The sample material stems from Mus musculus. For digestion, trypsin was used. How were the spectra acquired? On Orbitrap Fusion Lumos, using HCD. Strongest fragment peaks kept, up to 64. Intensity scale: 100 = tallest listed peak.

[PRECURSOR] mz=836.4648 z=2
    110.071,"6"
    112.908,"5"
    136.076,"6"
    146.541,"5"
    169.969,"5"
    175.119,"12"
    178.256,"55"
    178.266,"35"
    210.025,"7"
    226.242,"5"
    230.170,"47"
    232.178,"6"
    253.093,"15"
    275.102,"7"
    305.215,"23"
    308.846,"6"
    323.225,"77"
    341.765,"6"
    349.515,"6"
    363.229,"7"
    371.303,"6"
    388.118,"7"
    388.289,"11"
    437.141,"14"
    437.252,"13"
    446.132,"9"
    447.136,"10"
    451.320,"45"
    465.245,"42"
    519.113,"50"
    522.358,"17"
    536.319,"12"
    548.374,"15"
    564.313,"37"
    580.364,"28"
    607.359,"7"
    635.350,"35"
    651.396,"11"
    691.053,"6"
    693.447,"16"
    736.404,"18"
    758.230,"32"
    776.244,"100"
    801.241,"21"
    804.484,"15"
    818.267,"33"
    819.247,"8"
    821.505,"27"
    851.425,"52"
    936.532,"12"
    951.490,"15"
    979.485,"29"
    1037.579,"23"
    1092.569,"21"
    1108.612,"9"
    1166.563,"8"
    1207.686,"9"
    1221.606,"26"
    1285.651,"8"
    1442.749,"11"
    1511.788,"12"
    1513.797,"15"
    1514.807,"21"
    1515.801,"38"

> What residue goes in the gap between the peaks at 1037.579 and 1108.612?
They sit 71.033 apart, and that matches alanine (A) (residue mass 71.037).

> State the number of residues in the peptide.
Number of residues: 9.

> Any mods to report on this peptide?
Yes (a TMTpro tag on the N-terminus, carbamidomethylation on C1 and a TMTpro tag on K9).

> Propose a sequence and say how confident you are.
{"(+304.21)-C(+57.02)VATDQLEK(+304.21)": 0.99}

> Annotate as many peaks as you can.
305.215 -> intact tag, 437.252 -> a1, 451.320 -> y1, 465.245 -> b1, 536.319 -> a2, 564.313 -> b2, 580.364 -> y2, 607.359 -> a3, 635.350 -> b3, 693.447 -> y3, 736.404 -> b4, 804.484 -> y4-NH3, 821.505 -> y4, 851.425 -> b5, 936.532 -> y5, 951.490 -> a6, 979.485 -> b6, 1037.579 -> y6, 1092.569 -> b7, 1108.612 -> y7, 1207.686 -> y8, 1221.606 -> b8

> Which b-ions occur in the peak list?
b1, b2, b3, b4, b5, b6, b7 and b8.